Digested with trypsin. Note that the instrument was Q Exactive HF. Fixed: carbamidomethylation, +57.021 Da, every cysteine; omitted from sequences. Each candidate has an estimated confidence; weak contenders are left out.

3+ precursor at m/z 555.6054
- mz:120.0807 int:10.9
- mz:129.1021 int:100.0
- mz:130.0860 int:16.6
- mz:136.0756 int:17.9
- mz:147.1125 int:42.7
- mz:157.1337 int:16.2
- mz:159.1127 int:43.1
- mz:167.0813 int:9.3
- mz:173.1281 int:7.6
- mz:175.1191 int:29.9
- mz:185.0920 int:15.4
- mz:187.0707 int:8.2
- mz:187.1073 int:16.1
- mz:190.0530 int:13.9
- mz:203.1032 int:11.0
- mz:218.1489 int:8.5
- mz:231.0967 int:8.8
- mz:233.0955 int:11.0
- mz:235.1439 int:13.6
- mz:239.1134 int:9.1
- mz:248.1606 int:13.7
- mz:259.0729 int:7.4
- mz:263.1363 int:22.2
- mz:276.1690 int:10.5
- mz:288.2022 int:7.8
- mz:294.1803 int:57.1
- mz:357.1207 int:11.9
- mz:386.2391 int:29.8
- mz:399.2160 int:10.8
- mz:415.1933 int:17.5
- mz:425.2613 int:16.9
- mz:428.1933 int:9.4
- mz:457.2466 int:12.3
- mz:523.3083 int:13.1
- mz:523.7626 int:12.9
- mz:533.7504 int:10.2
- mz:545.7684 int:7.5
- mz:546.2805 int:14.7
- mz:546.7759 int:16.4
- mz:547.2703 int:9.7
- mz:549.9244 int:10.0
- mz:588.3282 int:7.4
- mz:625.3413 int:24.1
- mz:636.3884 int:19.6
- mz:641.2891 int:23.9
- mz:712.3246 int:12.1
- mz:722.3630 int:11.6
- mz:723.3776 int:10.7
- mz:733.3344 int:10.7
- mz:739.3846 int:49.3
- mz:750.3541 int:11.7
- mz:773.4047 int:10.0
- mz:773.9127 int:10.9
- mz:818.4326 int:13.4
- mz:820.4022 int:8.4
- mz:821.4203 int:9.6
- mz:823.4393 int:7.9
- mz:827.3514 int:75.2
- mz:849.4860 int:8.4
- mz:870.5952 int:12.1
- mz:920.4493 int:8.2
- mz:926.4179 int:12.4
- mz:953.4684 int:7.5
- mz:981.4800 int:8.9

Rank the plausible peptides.
REEPEADVNAEHLR
Probability correct: 99%

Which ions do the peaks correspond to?
175.1191  y1
288.2022  y2
415.1933  b3
425.2613  y3
549.9244  prec-NH3+++
625.3413  y5
641.2891  b5
712.3246  b6
722.3630  y6-NH3
739.3846  y6
821.4203  y7-NH3
827.3514  b7
926.4179  b8

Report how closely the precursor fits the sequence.
The mass error is +1.8 ppm, as the calculated m/z is 555.6044.

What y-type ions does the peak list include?
y1, y2, y3, y5 and y6.

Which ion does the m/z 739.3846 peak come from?
m/z 739.3846 is y6: the last 6 residues (NAEHLR), charge 1+.